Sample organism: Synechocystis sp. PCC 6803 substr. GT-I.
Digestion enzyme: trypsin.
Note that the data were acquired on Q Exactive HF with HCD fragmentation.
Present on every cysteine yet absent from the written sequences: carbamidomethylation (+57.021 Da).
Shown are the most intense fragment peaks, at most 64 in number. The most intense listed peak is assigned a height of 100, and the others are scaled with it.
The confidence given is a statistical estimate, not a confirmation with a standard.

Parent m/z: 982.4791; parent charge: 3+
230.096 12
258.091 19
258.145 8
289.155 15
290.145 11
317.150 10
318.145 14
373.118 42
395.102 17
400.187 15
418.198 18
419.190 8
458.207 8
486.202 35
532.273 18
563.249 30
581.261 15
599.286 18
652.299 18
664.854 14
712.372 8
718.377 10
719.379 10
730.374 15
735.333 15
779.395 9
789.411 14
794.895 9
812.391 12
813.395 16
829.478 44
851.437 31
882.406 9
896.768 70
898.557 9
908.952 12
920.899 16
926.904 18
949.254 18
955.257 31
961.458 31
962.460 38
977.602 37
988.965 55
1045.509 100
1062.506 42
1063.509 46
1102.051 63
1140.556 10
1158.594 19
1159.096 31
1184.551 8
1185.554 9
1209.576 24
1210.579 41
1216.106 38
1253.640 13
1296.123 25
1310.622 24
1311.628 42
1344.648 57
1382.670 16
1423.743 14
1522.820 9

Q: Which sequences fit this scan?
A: SGLPCDLILCDIEMPRMN(deam)GLELLER
Confidence: 95%

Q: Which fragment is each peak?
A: 1045.509 = y17++, 896.768 = y22+++, 1102.051 = y18++, 1344.648 = y22++, 988.965 = y16++, 829.478 = y7+, 373.118 = internal PCD, 1216.106 = y20++, 486.202 = internal LPCD, 851.437 = y14++, 1159.096 = y19++ iso1, 1296.123 = y21++, 1158.594 = y19++, 599.286 = internal PCDLI, 730.374 = y12++, 664.854 = y11++, 908.952 = y15++, 794.895 = y13++, 258.145 = b3+, 712.372 = internal PCDLIL